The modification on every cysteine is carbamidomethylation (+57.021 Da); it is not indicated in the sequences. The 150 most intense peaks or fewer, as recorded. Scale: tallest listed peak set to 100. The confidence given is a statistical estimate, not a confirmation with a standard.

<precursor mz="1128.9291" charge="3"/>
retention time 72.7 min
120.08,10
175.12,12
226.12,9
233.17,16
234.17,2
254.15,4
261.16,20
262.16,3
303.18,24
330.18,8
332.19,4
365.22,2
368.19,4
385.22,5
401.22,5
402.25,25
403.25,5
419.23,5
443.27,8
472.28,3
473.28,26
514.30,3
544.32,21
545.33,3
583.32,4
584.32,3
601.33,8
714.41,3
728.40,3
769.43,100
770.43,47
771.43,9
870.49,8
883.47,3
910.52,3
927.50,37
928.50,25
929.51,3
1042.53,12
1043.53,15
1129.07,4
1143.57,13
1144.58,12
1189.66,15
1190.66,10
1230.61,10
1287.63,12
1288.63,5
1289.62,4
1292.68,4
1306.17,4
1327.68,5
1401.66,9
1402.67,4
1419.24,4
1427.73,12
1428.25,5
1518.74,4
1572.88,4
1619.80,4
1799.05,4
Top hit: FLASLSLATERPVSVLLADNGSTDGTPQAAVQR, secure, 99%
Elemental formula: C146H242N42O50 | Monoisotopic mass: 3383.7685 Da | Error: -0.9 ppm | Matched intensity: 86% | Cleavages seen: 17 of 32 | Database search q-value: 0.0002 | Source protein: N-acetylglucosaminyl-diphospho-decaprenol L-rhamnosyltransferase (wbbL, P9WMY3) | Protein's organism: Mycobacterium tuberculosis | Measured neutral mass: 3383.765 Da | Order taken from the database: F1-L2, L5-R11, P12-D19, P27-Q28
Fragment annotation: 120.08 -> imm. F | 175.12 -> y1 | 226.12 -> int PQ | 233.17 -> a2 | 234.17 -> a2 13C | 261.16 -> b2 | 262.16 -> b2 13C | 303.18 -> y2 | 332.19 -> b3 | 368.19 -> int PQAA | 385.22 -> y7^2+ | 401.22 -> b4-18 | 402.25 -> y3 | 403.25 -> y3 13C | 419.23 -> b4 | 473.28 -> y4 | 514.30 -> b5-18 | 544.32 -> y5 | 545.33 -> y5 13C | 601.33 -> b6-18 | 714.41 -> b7-18 | 769.43 -> y7 | 770.43 -> y7 13C | 771.43 -> y7 13C2 | 870.49 -> y8 | 927.50 -> y9 | 928.50 -> y9 13C | 929.51 -> y9 13C2 | 1042.53 -> y10 | 1043.53 -> y10 13C | 1143.57 -> y11 | 1144.58 -> y11 13C | 1189.66 -> b11 | 1190.66 -> b11 13C | 1230.61 -> y12 | 1287.63 -> y13 | 1288.63 -> y13 13C | 1289.62 -> y13 13C2 | 1401.66 -> y14 | 1402.67 -> y14 13C

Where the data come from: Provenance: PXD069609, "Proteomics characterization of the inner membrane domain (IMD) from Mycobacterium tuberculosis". Biological source: Mycobacterium tuberculosis TBR27. Sample details: material: inner membrane domain fraction; medium: Middlebrook 7H9 with OADC. Proteolysis was carried out with trypsin. The experiment used Q Exactive as its mass spectrometer.